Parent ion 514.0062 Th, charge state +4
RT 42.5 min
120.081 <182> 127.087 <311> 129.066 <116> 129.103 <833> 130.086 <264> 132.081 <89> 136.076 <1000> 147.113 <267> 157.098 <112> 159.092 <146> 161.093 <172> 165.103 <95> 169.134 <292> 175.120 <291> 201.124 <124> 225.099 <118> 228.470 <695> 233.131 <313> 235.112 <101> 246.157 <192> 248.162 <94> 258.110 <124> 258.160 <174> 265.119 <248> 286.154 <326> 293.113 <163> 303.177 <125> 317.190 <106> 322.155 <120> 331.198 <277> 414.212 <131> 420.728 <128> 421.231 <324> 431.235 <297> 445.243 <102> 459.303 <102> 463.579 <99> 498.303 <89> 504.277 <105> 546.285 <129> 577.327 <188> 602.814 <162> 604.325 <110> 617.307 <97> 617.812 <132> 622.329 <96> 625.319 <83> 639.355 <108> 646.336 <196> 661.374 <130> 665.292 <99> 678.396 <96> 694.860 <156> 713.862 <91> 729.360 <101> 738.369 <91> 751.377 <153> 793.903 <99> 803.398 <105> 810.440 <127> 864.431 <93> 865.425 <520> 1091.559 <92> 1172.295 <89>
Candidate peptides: {"VWYESPSLGSHSTYKPSK": "99%"}
PTMs: none | Molecular formula: C94H137N23O29 | Calculated mass: 2051.9953 Da | Precursor error: +0.2 ppm | Source protein: Putative ribosome-binding factor A, mitochondrial (RBFA, Q8N0V3) | Organism: Homo sapiens | Precursor neutral mass: 2051.996 Da | Order not fixed by the main ion series: V1-W2, Y3-E4, G9-H11, S12-K15, P16-S17
Fragment assignments:
immonium Y 136.076
y1-H2O 129.103
b2 286.154
a3 421.231
y3 331.198
y1 147.113
y1-NH3 130.086
y12++ 646.336
a2 258.160
y11++ 602.814
y13++ 694.860
immonium W 159.092
y10++ 546.285
y7 810.440
y3-H2O++ 157.098
y14-H2O++ 729.360
y15-H2O++ 793.903
y13+++ 463.579
b5 665.292
y10 1091.559
y14++ 738.369

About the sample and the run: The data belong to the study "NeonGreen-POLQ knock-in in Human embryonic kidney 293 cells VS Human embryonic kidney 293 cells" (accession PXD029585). The sample under study is from Homo sapiens. Conditions of this sample: strain: HEK-293T; material: nuclear extract; extract: mNeonGreen-Trap immunoprecipitation. Digest: trypsin. Acquired on Orbitrap Exploris 480 with HCD.